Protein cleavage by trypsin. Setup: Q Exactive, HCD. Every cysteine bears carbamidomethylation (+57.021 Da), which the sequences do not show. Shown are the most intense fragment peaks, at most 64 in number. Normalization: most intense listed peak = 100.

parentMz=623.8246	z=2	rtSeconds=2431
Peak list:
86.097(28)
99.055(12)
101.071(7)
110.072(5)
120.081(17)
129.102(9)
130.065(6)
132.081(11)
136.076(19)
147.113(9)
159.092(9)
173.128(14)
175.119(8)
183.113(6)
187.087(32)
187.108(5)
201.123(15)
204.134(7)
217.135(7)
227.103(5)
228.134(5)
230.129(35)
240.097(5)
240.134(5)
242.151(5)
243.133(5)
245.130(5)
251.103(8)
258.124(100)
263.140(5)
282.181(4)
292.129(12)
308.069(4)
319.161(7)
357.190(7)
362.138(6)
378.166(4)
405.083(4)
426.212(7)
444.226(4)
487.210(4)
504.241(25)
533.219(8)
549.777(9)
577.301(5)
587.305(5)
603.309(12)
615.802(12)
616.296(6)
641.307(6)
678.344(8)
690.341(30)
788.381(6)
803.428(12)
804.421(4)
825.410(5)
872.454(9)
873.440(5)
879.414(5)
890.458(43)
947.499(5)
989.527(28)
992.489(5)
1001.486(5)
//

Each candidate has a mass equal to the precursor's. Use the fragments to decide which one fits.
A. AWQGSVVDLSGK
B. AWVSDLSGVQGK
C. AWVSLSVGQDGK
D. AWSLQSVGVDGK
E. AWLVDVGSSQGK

Candidate C: AWVSLSVGQDGK. Match counts for b and y ions: 4 for A, 8 for B, 12 for C, 5 for D and 4 for E.

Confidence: very high, 99%
Peak annotations: 147.113: y1, 204.134: y2, 319.161: y3, 504.241: y5, 603.309: y6, 690.341: y7, 803.428: y8, 890.458: y9, 989.527: y10, 258.124: b2, 357.190: b3, 444.226: b4, 129.102: y1-H2O, 187.108: y2-NH3, 487.210: y5-NH3, 872.454: y9-H2O, 426.212: b4-H2O, 230.129: a2, 173.128: int. SL-CO, 183.113: int. SL-H2O, 201.123: int. SL, 86.097: immonium L/I, 101.071: immonium Q, 159.092: immonium W